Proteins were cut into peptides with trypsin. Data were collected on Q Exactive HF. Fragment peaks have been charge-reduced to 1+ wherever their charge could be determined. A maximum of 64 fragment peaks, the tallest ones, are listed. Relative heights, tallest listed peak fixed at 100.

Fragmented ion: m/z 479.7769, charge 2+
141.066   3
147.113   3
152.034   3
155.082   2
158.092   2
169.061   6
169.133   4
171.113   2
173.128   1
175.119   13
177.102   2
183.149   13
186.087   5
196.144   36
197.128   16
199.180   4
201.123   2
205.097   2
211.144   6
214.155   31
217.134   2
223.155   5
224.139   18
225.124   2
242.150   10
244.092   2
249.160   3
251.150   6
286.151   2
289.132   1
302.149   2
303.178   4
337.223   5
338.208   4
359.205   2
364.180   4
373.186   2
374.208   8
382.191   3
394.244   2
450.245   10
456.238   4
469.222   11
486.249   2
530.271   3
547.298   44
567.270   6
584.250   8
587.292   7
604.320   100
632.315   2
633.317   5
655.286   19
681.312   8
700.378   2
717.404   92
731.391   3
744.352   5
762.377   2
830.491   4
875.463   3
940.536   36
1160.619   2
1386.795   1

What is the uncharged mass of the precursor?
From (m/z − 1.00728) × 2 we get 957.539 Da.

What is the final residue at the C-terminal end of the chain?
That is arginine (R).

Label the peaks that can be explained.
175.119: y1 +R
303.178: y2 +Q
450.245: y3 +F
547.298: y4 +P
604.320: y5 +G
717.404: y6 +I
359.205: y6++
830.491: y7 +I
242.150: b2 +QI
158.092: y1-NH3
286.151: y2-NH3
530.271: y4-NH3
587.292: y5-NH3
700.378: y6-NH3
224.139: b2-H2O
225.124: b2-NH3
337.223: b3-H2O
338.208: b3-NH3
394.244: b4-H2O
214.155: a2
155.082: internal-GP
171.113: internal-IG
302.149: internal-GPF
373.186: internal-PFQ

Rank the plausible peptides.
1) QIIGPFQR (0.99)